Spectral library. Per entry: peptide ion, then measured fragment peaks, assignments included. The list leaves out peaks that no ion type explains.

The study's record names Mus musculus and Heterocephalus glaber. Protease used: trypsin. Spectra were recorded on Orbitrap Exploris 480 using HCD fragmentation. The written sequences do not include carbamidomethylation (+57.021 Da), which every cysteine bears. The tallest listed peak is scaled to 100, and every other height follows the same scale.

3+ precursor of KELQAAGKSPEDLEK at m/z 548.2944
```
129.10 = 100 [y1-H2O]
130.09 = 19 [y1-NH3]
147.11 = 27 [y1]
186.12 = 20 [int. GK]
200.10 = 16 [int. QA]
227.10 = 6 [int. PE]
240.13 = 14 [b2-H2O]
242.15 = 12 [int. LQ]
258.15 = 14 [b2]
342.13 = 14 [int. PED]
365.69 = 21 [y6 2+]
371.24 = 6 [b3]
457.26 = 11 [b9 2+]
499.29 = 6 [b4]
504.27 = 10 [y4]
537.29 = 6 [y10 2+]
542.62 = 14 [prec-NH3 3+]
570.32 = 13 [b5]
619.31 = 9 [b12-NH3 2+]
627.83 = 16 [b12 2+]
628.32 = 22 [y12-NH3 2+]
633.31 = 15 [y5]
641.36 = 10 [b6]
684.35 = 7 [b13 2+]
693.37 = 11 [y13 2+]
730.36 = 57 [y6]
748.89 = 8 [b14 2+]
749.39 = 8 [y14-NH3 2+]
757.89 = 14 [y14 2+]
799.39 = 9 [y7-H2O]
817.39 = 46 [y7]
826.48 = 11 [b8]
1002.51 = 14 [y9]
1144.60 = 8 [y11]
```
P(correct): 99%

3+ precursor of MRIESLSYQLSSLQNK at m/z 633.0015
```
129.10 = 22 [y1-H2O]
136.08 = 100 [imm. Y]
147.11 = 7 [y1]
201.12 = 9 [b3 2+]
223.11 = 20 [int. SY-CO]
242.15 = 11 [int. QL]
251.10 = 6 [int. SY]
261.16 = 17 [y2]
292.13 = 13 [int. YQ]
371.20 = 9 [y3-H2O]
372.19 = 11 [y3-NH3]
389.21 = 15 [y3]
400.21 = 6 [b7-H2O 2+]
409.21 = 6 [b7 2+]
450.25 = 7 [y8-H2O 2+]
481.74 = 4 [b8-H2O 2+]
502.30 = 12 [y4]
530.27 = 13 [b4]
589.33 = 28 [y5]
617.31 = 20 [b5]
658.35 = 6 [y6-H2O]
659.34 = 6 [y6-NH3]
676.36 = 76 [y6]
702.40 = 13 [a6]
712.38 = 4 [b6-H2O]
730.39 = 41 [b6]
789.45 = 63 [y7]
799.42 = 53 [b7-H2O]
817.42 = 76 [b7]
900.49 = 17 [y8-NH3]
917.51 = 9 [y8]
952.49 = 22 [a8]
962.47 = 4 [b8-H2O]
980.49 = 34 [b8]
1080.55 = 12 [a9]
1108.54 = 33 [b9]
```
P(correct): 99%

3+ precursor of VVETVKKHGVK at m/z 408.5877
```
110.07 = 14 [imm. H]
129.10 = 73 [y1-H2O]
130.09 = 26 [y1-NH3]
147.11 = 38 [y1]
171.15 = 100 [a2]
173.13 = 17 [int. TV-CO]
199.14 = 22 [b2]
201.12 = 13 [int. TV]
229.12 = 15 [int. VE]
303.21 = 17 [y3]
348.73 = 12 [y6 2+]
422.25 = 13 [y4-H2O]
439.78 = 13 [y8-H2O 2+]
440.26 = 51 [y4]
448.79 = 27 [y8 2+]
504.30 = 84 [y9-H2O 2+]
513.31 = 90 [y9 2+]
553.83 = 17 [y10-H2O 2+]
562.84 = 73 [y10 2+]
568.36 = 40 [y5]
696.45 = 61 [y6]
795.52 = 35 [y7]
896.56 = 17 [y8]
```
P(correct): 99%

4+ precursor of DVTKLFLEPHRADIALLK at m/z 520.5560
```
120.08 = 29 [imm. F]
129.10 = 73 [y1-H2O]
130.09 = 15 [y1-NH3]
147.11 = 35 [y1]
187.11 = 100 [a2]
215.10 = 19 [b2]
230.15 = 18 [int. TK]
260.20 = 23 [y2]
261.16 = 12 [int. LF]
378.57 = 30 [y10 3+]
444.24 = 10 [b4]
508.27 = 10 [b13 3+]
518.82 = 30 [y9 2+]
557.32 = 10 [b5]
567.34 = 89 [y10 2+]
622.86 = 20 [y11-H2O 2+]
631.86 = 18 [y11 2+]
632.36 = 28 [y11 2+ isotope]
688.41 = 13 [y12 2+]
688.91 = 15 [y12 2+ isotope]
704.40 = 31 [b6]
761.93 = 28 [y13 2+]
818.48 = 44 [y14 2+]
```
P(correct): 99%

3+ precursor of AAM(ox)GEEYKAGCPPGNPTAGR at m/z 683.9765
```
115.09 = 9 [a2]
133.04 = 8 [imm. C(cam)]
143.08 = 9 [b2]
175.12 = 10 [y1]
212.10 = 4 [int. NP]
226.12 = 4 [b3-CH4SO]
251.14 = 6 [y5 2+]
270.14 = 5 [int. PTA]
290.12 = 8 [b3]
303.18 = 7 [y3]
316.11 = 5 [int. GEE]
334.11 = 5 [int. M(ox)GE]
366.17 = 5 [int. PPGN]
385.20 = 11 [y8 2+]
412.18 = 4 [b5-CH4SO]
417.19 = 6 [int. KAGC]
433.73 = 100 [y9 2+]
484.25 = 4 [y5-NH3]
501.28 = 49 [y5]
615.31 = 14 [y6]
641.82 = 5 [y13 2+]
672.34 = 23 [y7]
704.29 = 7 [b7-CH4SO]
752.36 = 5 [y8-NH3]
769.40 = 75 [y8]
787.87 = 10 [y15 2+]
848.43 = 7 [y9-H2O]
849.42 = 6 [y9-NH3]
866.45 = 81 [y9]
880.91 = 16 [y17 2+]
1083.51 = 21 [y11]
1154.54 = 24 [y12]
```
P(correct): 99%

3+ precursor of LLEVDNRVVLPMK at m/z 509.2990
```
129.10 = 22 [y1-H2O]
130.09 = 18 [y1-NH3]
147.11 = 38 [y1]
199.18 = 99 [a2]
201.11 = 12 [int. PM-CO]
215.14 = 9 [int. LE-CO]
227.18 = 26 [b2]
229.10 = 13 [int. PM]
243.13 = 7 [int. LE]
278.15 = 18 [y2]
356.22 = 4 [b3]
375.21 = 100 [y3]
478.79 = 29 [y8 2+]
488.29 = 17 [y4]
585.84 = 26 [y10 2+]
641.35 = 11 [y11-H2O 2+]
650.36 = 67 [y11 2+]
706.90 = 31 [y12 2+]
1010.60 = 9 [a9]
1038.59 = 35 [b9]
1071.59 = 7 [y9]
```
P(correct): 99%